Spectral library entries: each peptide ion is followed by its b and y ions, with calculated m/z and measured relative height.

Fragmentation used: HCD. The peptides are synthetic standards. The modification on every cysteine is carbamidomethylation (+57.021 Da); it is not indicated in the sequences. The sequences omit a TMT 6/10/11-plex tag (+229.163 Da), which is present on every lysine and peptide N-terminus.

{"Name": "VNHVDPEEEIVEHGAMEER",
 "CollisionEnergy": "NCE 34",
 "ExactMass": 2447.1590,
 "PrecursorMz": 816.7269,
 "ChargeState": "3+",
 "peak_list": [[175.1190,120,"y1"],[290.6739,100,"b3^2"],[304.1616,190,"y2"],[329.2386,70,"b1"],[397.7216,390,"b5^2"],[415.1847,210,"y7^2"],[443.2816,150,"b2"],[479.7060,40,"y8^2"],[510.7692,190,"b7^2"],[529.2402,50,"y9^2"],[564.2446,50,"y4"],[575.2905,300,"b8^2"],[580.3405,290,"b3"],[585.7822,40,"y10^2"],[635.2817,100,"y5"],[639.8118,999,"b9^2"],[679.4089,230,"b4"],[692.3032,480,"y6"],[696.3538,150,"b10^2"],[745.8881,40,"b11^2"],[794.4358,809,"b5"],[810.4094,30,"b12^2"],[827.8725,150,"y14^2"],[829.3621,400,"y7"],[958.4047,370,"y8"],[1020.5312,60,"b7"],[1057.4731,340,"y9"],[1149.5737,40,"b8"],[1170.5571,80,"y10"],[1278.6163,80,"b9"],[1299.5997,50,"y11"],[1490.7688,40,"b11"],[1654.7377,40,"y14"]]}

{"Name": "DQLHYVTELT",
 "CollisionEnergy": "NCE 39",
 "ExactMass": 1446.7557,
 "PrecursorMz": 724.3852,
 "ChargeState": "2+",
 "peak_list": [[120.0655,20,"y1"],[233.1496,59,"y2"],[345.1971,118,"b1"],[443.7346,706,"b5^2"],[473.2557,353,"b2"],[493.2689,176,"b6^2"],[543.7927,59,"b7^2"],[586.3398,999,"b3"],[608.3140,78,"b8^2"],[723.3987,431,"b4"],[886.4620,78,"b5"],[985.5305,20,"b6"]]}

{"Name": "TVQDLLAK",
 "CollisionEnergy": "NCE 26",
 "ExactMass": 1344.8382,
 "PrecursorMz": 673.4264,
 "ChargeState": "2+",
 "peak_list": [[331.2179,799,"b1"],[376.2757,859,"y1"],[430.2863,809,"b2"],[447.3128,999,"y2"],[558.3448,490,"b3"],[560.3969,689,"y3"],[786.4559,579,"b5"],[788.5079,529,"y5"],[899.5400,799,"b6"],[916.5665,699,"y6"],[970.5771,500,"b7"],[1015.6349,609,"y7"]]}

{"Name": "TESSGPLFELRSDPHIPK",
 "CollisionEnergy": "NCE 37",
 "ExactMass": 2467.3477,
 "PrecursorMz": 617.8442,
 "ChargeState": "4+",
 "peak_list": [[237.1679,50,"y2^2"],[331.2179,10,"b1"],[362.2394,30,"y4^2"],[376.2757,130,"y1"],[410.7657,90,"y5^2"],[460.2605,30,"b2"],[473.3285,999,"y2"],[547.2925,10,"b3"],[586.4125,100,"y3"],[628.3214,10,"b15^3"],[634.3245,20,"b4"],[691.3460,70,"b5"],[723.8931,20,"b11^2"],[767.4092,10,"b12^2"],[824.9226,659,"b13^2"],[873.4490,130,"b14^2"],[901.4828,20,"b7"],[941.9785,50,"b15^2"],[1177.5939,10,"b9"]]}

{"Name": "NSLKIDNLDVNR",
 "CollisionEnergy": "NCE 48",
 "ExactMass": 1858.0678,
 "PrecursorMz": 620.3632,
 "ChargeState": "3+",
 "peak_list": [[175.1190,919,"y1"],[252.1323,10,"y4^2"],[289.1619,160,"y2"],[344.2131,380,"b1"],[388.2303,999,"y3"],[431.2452,430,"b2"],[451.2972,280,"b4^2"],[503.2572,80,"y4"],[507.8392,50,"b5^2"],[544.3292,210,"b3"],[565.3527,280,"b6^2"],[616.3413,40,"y5"],[622.3741,130,"b7^2"],[678.9162,10,"b8^2"],[730.3842,260,"y6"],[736.4297,60,"b9^2"],[845.4112,50,"y7"],[958.4952,40,"y8"],[1315.7532,10,"y9"]]}

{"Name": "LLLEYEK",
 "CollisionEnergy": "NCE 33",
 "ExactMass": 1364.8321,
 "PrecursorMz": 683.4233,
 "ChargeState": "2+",
 "peak_list": [[343.2543,999,"b1"],[376.2757,539,"y1"],[456.3383,779,"b2"],[505.3183,250,"y2"],[569.4224,440,"b3"],[668.3817,569,"y3"],[698.4650,500,"b4"],[797.4243,350,"y4"],[861.5283,120,"b5"],[910.5083,320,"y5"],[990.5709,110,"b6"],[1023.5924,320,"y6"]]}

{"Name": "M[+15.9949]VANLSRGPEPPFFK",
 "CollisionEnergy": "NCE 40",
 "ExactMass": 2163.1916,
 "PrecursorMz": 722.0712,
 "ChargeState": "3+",
 "peak_list": [[376.2757,460,"y1"],[377.2056,90,"b1"],[384.2363,100,"y4^2"],[432.7627,330,"y5^2"],[476.2740,50,"b2"],[497.2840,40,"y6^2"],[509.2893,20,"b7^2"],[523.3442,390,"y2"],[545.8104,20,"y7^2"],[547.3112,30,"b3"],[574.3211,10,"y8^2"],[650.8477,40,"b10^2"],[652.3716,70,"y9^2"],[661.3541,70,"b4"],[670.4125,220,"y3"],[695.8876,30,"y10^2"],[752.4297,30,"y11^2"],[767.4653,509,"y4"],[774.4381,30,"b5"],[809.4512,50,"y12^2"],[844.9697,120,"y13^2"],[861.4702,20,"b6"],[864.5181,999,"y5"],[894.5039,140,"y14^2"],[993.5607,160,"y6"],[1090.6134,60,"y7"],[1147.6349,110,"y8"],[1390.7681,10,"y10"],[1617.8950,10,"y12"],[1788.0006,70,"y14"],[1788.9304,70,"b14"]]}

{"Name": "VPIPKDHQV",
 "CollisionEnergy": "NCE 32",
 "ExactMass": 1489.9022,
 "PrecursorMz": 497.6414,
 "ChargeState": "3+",
 "peak_list": [[118.0863,10,"y1"],[246.1448,130,"y2"],[329.2386,579,"b1"],[383.2037,80,"y3"],[426.2914,40,"b2"],[476.7743,190,"y6^2"],[497.3467,220,"b5^2"],[498.2307,20,"y4"],[539.3754,250,"b3"],[554.8602,999,"b6^2"],[581.8427,80,"y8^2"],[623.3896,789,"b7^2"],[855.4886,10,"y5"],[952.5413,40,"y6"]]}

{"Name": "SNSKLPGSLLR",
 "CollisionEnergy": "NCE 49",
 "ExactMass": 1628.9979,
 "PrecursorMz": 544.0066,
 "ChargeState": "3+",
 "peak_list": [[175.1190,999,"y1"],[288.2030,90,"y2"],[317.2022,190,"b1"],[401.2871,30,"y3"],[431.2452,440,"b2"],[438.2712,450,"b4^2"],[488.3191,30,"y4"],[494.8132,370,"b5^2"],[518.2772,130,"b3"],[543.3396,20,"b6^2"],[545.3406,50,"y5"],[571.8503,210,"b7^2"],[615.3663,150,"b8^2"],[642.3933,340,"y6"],[755.4774,80,"y7"],[875.5351,20,"b4"]]}

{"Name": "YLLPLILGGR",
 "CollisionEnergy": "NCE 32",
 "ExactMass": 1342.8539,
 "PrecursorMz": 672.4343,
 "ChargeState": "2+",
 "peak_list": [[175.1190,180,"y1"],[232.1404,10,"y2"],[289.1619,70,"y3"],[393.2336,539,"b1"],[402.2459,60,"y4"],[506.3176,619,"b2"],[515.3300,30,"y5"],[619.4017,889,"b3"],[628.4141,30,"y6"],[716.4544,20,"b4"],[725.4669,999,"y7"],[829.5385,470,"b5"],[838.5509,420,"y8"],[942.6226,350,"b6"],[951.6349,639,"y9"],[1055.7067,160,"b7"],[1112.7280,60,"b8"],[1169.7495,90,"b9"]]}

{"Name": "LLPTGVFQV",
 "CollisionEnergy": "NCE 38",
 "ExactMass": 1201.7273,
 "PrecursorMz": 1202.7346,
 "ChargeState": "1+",
 "peak_list": [[246.1448,20,"y2"],[343.2543,999,"b1"],[393.2133,20,"y3"],[456.3383,629,"b2"],[553.3911,20,"b3"],[654.4388,60,"b4"],[711.4603,140,"b5"],[747.4036,20,"y7"],[810.5287,60,"b6"],[957.5970,20,"b7"]]}

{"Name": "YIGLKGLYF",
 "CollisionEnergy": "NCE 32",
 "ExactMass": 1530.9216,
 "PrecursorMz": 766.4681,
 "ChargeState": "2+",
 "peak_list": [[329.1496,40,"y2"],[393.2336,410,"b1"],[506.3176,290,"b2"],[517.3442,320,"b5^2"],[545.8549,260,"b6^2"],[563.3391,100,"b3"],[570.3549,20,"y8^2"],[602.3969,999,"b7^2"],[676.4232,130,"b4"],[683.9286,989,"b8^2"],[856.5130,140,"y5"],[969.5970,50,"y6"],[1026.6185,340,"y7"],[1033.6810,20,"b5"],[1090.7025,20,"b6"],[1139.7026,260,"y8"],[1203.7865,20,"b7"]]}

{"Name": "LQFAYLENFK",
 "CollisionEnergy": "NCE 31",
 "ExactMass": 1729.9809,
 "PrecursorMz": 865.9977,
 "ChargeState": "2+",
 "peak_list": [[343.2543,969,"b1"],[376.2757,599,"y1"],[471.3128,999,"b2"],[523.3442,400,"y2"],[618.3813,709,"b3"],[637.3871,899,"y3"],[689.4184,899,"b4"],[766.4297,579,"y4"],[852.4817,699,"b5"],[879.5137,659,"y5"],[965.5658,509,"b6"],[1042.5770,569,"y6"],[1094.6084,569,"b7"],[1113.6141,589,"y7"],[1208.6512,300,"b8"],[1260.6826,709,"y8"],[1355.7197,340,"b9"],[1388.7412,769,"y9"]]}

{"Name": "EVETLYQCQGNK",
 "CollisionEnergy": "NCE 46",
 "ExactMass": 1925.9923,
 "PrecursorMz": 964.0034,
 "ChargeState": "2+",
 "peak_list": [[359.2128,999,"b1"],[376.2757,180,"y1"],[458.2812,360,"b2"],[490.3187,60,"y2"],[547.3401,120,"y3"],[587.3238,669,"b3"],[675.3987,40,"y4"],[688.3715,470,"b4"],[801.4556,160,"b5"],[835.4294,40,"y5"],[963.4879,20,"y6"],[964.5189,50,"b6"],[1092.5775,10,"b7"],[1126.5513,10,"y7"]]}